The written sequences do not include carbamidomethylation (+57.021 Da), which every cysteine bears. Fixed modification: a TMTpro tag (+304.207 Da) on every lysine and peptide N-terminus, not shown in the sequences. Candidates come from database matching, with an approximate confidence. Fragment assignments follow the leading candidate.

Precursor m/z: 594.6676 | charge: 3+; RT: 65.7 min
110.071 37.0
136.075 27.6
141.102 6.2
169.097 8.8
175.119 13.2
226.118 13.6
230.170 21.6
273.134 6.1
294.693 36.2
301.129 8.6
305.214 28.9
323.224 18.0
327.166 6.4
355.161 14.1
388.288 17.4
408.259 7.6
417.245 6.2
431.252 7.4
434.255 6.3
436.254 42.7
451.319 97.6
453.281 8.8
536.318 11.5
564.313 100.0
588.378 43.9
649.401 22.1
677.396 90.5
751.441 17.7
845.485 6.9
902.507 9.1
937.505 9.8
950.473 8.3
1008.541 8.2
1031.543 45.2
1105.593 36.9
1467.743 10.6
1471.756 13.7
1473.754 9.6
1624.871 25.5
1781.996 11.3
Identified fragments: {"y1 +K": 451.319, "y2 +H": 588.378, "y2²⁺": 294.693, "y3 +Y": 751.441, "y5 +GE": 937.505, "y6 +A": 1008.541, "y7 +P": 1105.593, "b1 +M": 436.254, "b2 +Q": 564.313, "b3 +L": 677.396, "b5 +PA": 845.485, "b6 +G": 902.507, "b7 +E": 1031.543, "a1": 408.259, "a2": 536.318, "a3": 649.401, "internal PA-CO": 141.102, "internal PA": 169.097, "internal PAG": 226.118, "internal YH-CO": 273.134, "internal YH": 301.129, "internal PAGE": 355.161, "imm(H)": 110.071, "imm(Y)": 136.075, "intact tag": 305.214}
Proposed peptide: MQLPAGEYHK
Estimated confidence: 99%
Modifications: only the fixed ones; Formula: C68[13C]14H130N16[15N]4O21S; Monoisotopic mass: 1780.9791 Da; Precursor error: +1.0 ppm; Share of listed intensity explained: 80%; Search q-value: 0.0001

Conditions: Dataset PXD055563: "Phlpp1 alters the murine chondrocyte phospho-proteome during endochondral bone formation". Sample: Mus musculus. Sample details: material: chondrocytes; extract: total protein (unenriched); fraction: 10. Enzymatic digestion was performed using trypsin. The instrument used was Orbitrap Fusion Lumos.